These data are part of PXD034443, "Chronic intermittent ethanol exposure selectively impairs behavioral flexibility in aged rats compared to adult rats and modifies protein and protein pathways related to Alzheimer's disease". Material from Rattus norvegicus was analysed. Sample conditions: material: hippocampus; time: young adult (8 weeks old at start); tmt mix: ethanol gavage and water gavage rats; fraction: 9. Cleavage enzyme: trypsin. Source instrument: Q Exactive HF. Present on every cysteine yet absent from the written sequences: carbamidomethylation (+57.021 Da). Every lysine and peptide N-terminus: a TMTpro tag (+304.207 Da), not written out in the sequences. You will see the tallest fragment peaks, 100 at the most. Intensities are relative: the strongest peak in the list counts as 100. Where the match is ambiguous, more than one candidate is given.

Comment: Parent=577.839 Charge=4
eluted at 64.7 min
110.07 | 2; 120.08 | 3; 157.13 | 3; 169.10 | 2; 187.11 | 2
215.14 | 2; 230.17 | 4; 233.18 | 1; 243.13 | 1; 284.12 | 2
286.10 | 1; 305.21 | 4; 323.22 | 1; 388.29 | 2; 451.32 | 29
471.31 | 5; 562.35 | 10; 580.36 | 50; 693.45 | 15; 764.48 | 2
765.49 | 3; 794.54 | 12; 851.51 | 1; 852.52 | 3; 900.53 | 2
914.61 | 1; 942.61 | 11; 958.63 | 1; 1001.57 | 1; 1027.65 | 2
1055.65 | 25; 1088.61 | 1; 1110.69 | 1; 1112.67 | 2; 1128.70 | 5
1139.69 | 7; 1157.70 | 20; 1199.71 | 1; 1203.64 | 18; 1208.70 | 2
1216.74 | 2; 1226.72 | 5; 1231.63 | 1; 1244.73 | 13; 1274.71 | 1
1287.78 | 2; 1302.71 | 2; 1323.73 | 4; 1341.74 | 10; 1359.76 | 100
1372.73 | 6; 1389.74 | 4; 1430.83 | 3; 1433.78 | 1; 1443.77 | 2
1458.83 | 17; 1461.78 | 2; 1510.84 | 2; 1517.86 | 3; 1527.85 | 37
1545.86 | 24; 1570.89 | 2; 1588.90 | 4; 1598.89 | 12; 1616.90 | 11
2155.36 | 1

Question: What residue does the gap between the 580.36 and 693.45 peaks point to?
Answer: A residue mass of 113.08, that of leucine or isoleucine (L/I), matches the observed gap of 113.09.

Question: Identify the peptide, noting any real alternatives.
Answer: GKFNTSDVSAIEK
Chance of being right: 99%

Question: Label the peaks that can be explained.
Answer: 120.08 -> immonium F; 169.10 -> int VS-H2O; 187.11 -> int VS; 215.14 -> int IE-CO; 243.13 -> int IE; 305.21 -> tag ion; 451.32 -> y1; 471.31 -> b3++; 562.35 -> y2-H2O; 580.36 -> y2; 693.45 -> y3; 764.48 -> y4; 794.54 -> b2; 851.51 -> y5; 1027.65 -> a4; 1055.65 -> b4; 1341.74 -> b7-NH3

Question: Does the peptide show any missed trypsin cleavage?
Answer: Yes: after K2 (1 in all).

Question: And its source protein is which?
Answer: Hexokinase-1 (Hk1, P05708), residues 332 to 344.